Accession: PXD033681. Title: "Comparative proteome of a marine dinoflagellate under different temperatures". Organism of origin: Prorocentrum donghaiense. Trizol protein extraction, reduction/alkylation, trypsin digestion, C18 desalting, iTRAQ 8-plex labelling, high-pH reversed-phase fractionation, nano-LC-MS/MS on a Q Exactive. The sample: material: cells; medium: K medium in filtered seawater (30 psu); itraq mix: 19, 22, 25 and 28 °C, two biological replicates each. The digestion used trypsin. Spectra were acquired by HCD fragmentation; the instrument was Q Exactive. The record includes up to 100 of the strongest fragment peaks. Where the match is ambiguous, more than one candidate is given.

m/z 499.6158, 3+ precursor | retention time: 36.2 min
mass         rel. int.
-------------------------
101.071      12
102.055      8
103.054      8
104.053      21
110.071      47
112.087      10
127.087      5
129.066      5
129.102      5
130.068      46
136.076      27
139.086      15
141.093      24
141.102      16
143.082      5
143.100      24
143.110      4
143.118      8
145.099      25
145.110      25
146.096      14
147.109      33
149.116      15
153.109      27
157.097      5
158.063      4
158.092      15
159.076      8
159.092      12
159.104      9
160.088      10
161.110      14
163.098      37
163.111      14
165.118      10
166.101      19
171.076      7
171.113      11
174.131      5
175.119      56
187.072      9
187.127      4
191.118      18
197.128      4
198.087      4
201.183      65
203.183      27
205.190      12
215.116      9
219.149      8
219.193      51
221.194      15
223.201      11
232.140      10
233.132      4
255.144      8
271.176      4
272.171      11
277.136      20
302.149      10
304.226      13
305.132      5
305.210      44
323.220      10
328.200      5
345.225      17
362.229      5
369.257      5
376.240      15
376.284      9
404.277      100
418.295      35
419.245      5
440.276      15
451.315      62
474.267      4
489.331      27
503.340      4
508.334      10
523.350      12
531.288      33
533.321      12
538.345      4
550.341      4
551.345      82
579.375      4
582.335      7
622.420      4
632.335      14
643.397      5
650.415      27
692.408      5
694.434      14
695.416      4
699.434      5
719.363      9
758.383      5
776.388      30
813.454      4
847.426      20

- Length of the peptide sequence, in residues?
  Length: 12 residues.

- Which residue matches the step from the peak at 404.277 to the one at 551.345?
  gap=147.068; residue=phenylalanine (F); residue mass=147.068

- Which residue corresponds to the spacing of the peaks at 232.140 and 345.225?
  A residue mass of 113.084, that of leucine or isoleucine (L/I), matches the observed gap of 113.085.

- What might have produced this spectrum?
  1. [iTRAQ8plex]-VFVAGSTGELGR, high

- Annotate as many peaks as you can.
  175.119 -> y(1) | 232.140 -> y(2) | 345.225 -> y(3) | 474.267 -> y(4) | 531.288 -> y(5) | 632.335 -> y(6) | 719.363 -> y(7) | 776.388 -> y(8) | 847.426 -> y(9) | 404.277 -> b(1) | 551.345 -> b(2) | 650.415 -> b(3) | 158.092 -> y(1)-NH3 | 215.116 -> y(2)-NH3 | 328.200 -> y(3)-NH3 | 758.383 -> y(8)-H2O | 376.284 -> a(1) | 523.350 -> a(2) | 622.420 -> a(3) | 102.055 -> immonium E | 112.087 -> immonium R-NH3 | 305.210 -> cleaved tag